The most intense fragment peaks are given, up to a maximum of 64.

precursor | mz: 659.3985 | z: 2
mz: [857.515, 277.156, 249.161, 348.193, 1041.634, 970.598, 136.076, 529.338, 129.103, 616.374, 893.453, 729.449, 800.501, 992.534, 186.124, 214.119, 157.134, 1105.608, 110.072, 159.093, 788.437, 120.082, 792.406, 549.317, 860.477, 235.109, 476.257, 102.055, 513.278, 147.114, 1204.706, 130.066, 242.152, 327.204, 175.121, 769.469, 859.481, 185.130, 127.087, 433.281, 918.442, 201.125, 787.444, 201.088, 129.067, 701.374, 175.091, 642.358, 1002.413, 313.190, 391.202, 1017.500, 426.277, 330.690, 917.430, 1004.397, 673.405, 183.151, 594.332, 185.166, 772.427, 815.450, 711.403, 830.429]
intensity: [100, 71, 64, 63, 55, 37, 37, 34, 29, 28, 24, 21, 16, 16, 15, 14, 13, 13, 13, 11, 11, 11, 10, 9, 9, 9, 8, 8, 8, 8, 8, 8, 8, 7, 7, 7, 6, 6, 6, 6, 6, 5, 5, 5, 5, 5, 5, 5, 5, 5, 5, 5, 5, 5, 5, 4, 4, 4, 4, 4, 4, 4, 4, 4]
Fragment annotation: y1 (147.114), y5 (529.338), y6 (616.374), y7 (729.449), y8 (800.501), y9 (857.515), y10 (970.598), y11 (1041.634), y12 (1204.706), b2 (277.156), b3 (348.193), y1-H2O (129.103), a2 (249.161), GA internal (129.067), AI-CO internal (157.134), AI internal (185.130), LS internal (201.125), YA internal (235.109), AIG internal (242.152), AIGA internal (313.190), immonium Y (136.076)
Putative peptide: IYAIGALSPSVVK (confidence 0.99)
Chemical formula: C62H104N14O17
Calculated mass: 1316.7704 Da
Precursor mass error: +9.1 ppm
Intensity explained: 66%
Taxon: Acididesulfobacillus acetoxydans
Measured neutral mass: 1316.782 Da
Order taken from the database: P9-V12
Probably co-isolated: NVLVTGADGFIGR/2 at m/z 659.86, with y1 (175.121), b2 (214.119), b3 (327.204), b4 (426.277), y5 (549.317), y8 (792.406), y9 (893.453), y11 (1105.608)

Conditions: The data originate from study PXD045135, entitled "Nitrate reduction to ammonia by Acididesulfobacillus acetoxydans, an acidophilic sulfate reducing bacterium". The sample was sourced from Acididesulfobacillus acetoxydans. The sample: strain: DSM 29876; material: cells; medium: anoxic basal medium with glycerol and yeast extract; time: mid-exponential phase; treatment: nitrate as electron acceptor (20 mM nitrate). Digest: trypsin. Spectra from Orbitrap Exploris 480, fragmentation method HCD.